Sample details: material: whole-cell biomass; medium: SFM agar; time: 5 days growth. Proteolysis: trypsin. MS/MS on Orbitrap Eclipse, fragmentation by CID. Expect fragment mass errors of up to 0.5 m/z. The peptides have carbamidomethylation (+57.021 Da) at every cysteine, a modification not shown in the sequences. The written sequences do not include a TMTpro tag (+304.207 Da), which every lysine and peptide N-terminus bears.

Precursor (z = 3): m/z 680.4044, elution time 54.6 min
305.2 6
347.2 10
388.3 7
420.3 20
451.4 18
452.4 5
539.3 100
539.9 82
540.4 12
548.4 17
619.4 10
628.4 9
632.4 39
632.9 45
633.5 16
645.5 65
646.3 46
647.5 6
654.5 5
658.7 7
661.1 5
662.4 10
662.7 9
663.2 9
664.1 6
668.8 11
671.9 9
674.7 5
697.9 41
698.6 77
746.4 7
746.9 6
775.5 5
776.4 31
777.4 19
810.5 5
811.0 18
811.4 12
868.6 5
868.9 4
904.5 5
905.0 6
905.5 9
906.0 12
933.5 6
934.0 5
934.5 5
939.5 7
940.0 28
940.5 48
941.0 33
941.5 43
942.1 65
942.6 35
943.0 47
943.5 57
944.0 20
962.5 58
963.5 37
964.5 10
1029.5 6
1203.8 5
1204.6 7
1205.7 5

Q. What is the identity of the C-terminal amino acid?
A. That is lysine (K).

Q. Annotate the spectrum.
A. 451.4 -> y1+ +K | 645.5 -> y3+ +PP | 632.9 -> y6++ +ADK | 775.5 -> y9++ +GLD | 811.0 -> y10++ +A | 420.3 -> b1+ +D | 776.4 -> b5+ | 962.5 -> b7+ +AD | 697.9 -> b8++ +K | 628.4 -> y3-NH3+ | 548.4 -> y2+ or b3+ | 452.4 -> y1+ M+1 | 777.4 -> b5+ M+1 | 963.5 -> b7+ M+1

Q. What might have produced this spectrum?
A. DAGLDADKPPK
Certainty: 99%
Other possibilities: -

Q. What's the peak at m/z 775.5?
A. m/z 775.5, ion y9++, the last 9 residues (GLDADKPPK), charge 2+.

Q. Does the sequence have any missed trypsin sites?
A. Missed cleavages: none.

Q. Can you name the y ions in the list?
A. y1, y3, y6, y9 and y10.